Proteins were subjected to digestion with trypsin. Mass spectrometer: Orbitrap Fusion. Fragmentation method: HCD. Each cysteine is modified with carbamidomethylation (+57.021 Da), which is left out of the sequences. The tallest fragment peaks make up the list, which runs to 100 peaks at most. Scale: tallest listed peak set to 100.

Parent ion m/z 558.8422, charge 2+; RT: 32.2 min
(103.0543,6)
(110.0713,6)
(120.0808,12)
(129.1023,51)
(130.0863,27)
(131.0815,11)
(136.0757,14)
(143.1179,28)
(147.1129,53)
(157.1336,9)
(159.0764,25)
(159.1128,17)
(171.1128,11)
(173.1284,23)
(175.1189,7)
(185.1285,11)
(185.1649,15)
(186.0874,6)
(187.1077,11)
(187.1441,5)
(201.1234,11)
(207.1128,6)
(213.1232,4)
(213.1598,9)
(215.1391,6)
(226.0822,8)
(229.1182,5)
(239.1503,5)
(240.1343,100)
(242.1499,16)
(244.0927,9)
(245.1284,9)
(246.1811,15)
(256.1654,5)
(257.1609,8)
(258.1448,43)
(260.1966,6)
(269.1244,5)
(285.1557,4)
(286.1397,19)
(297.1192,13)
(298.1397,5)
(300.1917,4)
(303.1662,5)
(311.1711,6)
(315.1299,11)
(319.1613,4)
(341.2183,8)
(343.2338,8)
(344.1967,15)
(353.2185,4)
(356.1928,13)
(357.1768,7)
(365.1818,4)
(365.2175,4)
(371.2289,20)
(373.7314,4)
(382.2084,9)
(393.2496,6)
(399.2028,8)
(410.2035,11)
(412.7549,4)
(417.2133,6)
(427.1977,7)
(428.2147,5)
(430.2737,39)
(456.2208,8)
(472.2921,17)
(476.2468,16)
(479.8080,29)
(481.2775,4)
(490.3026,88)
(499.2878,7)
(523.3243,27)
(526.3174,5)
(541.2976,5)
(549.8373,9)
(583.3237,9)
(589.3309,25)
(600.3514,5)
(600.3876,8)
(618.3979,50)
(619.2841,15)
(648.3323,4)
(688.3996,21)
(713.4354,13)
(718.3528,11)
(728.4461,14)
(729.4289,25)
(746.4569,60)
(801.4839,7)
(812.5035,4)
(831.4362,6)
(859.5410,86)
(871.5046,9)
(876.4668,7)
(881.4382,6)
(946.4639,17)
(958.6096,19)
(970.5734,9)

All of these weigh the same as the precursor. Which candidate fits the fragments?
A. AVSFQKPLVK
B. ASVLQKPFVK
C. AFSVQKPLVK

ASVLQKPFVK (B).

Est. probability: 0.99
Interpreted peaks:
immonium F 120.08
y1-H2O 129.10
y1-NH3 130.09
a2 131.08
y1 147.11
b2 159.08
int(SV-CO) 159.11
int(VL-CO) 185.16
int(SV) 187.11
int(VL) 213.16
b3-H2O 240.13
int(LQ) 242.15
int(PF) 245.13
y2 246.18
int(QK) 257.16
b3 258.14
int(SVL) 300.19
int(VLQ) 341.22
a4 343.23
int(PFV) 344.20
b4-H2O 353.22
y6-NH3^2 365.22
b4 371.23
y6^2 373.73
y3 393.25
y7^2 430.27
y4-H2O 472.29
y8^2 479.81
b5-H2O 481.28
y4 490.30
b5 499.29
y9^2 523.32
parent-H2O^2 549.84
y5 618.40
y6-NH3 729.43
y6 746.46
y7 859.54
b8 871.50
y8 958.61
b9 970.57